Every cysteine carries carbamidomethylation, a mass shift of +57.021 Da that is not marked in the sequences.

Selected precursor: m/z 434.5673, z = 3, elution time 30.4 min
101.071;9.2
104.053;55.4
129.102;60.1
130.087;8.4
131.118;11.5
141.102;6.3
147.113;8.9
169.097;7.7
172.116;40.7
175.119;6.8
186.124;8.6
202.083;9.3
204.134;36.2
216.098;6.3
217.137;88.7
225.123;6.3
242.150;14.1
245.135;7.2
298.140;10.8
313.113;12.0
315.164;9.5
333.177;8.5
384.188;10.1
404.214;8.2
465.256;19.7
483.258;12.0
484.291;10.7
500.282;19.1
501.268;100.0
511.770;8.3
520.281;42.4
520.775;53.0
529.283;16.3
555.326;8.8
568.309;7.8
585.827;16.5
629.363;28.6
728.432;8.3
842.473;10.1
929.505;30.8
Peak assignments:
y1: 147.113
y2: 204.134
y3: 333.177
y4: 404.214
y5: 501.268
y6: 629.363
y7: 728.432
y8: 842.473
y9: 929.505
y9^2+: 465.256
y10^2+: 529.283
y11^2+: 585.827
b2: 245.135
y1-H2O: 129.102
y1-NH3: 130.087
y2-H2O: 186.124
y3-H2O: 315.164
y5-H2O: 483.258
y10-H2O^2+: 520.281
y10-NH3^2+: 520.775
a2: 217.137
int(PA-CO): 141.102
int(PA): 169.097
int(SN): 202.083
int(QS): 216.098
int(LQ): 242.150
int(PAE): 298.140
Q immonium: 101.071
M immonium: 104.053
Candidate sequences: {"MLQSNVKPAEGK": 0.99}
Molecular formula: C55H96N16O18S; Calculated monoisotopic mass: 1300.6809 Da; Mass error: -0.7 ppm; Cleavages seen: 11 of 11; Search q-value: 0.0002

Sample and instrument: The analysed material came from Segatella baroniae B14. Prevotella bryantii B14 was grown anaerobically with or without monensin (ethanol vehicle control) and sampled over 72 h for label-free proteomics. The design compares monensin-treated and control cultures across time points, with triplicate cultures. Sample details: strain: B14; material: cells; medium: M2-B. Digested with trypsin. Fragmentation was carried out by HCD, with Q Exactive HF as the instrument.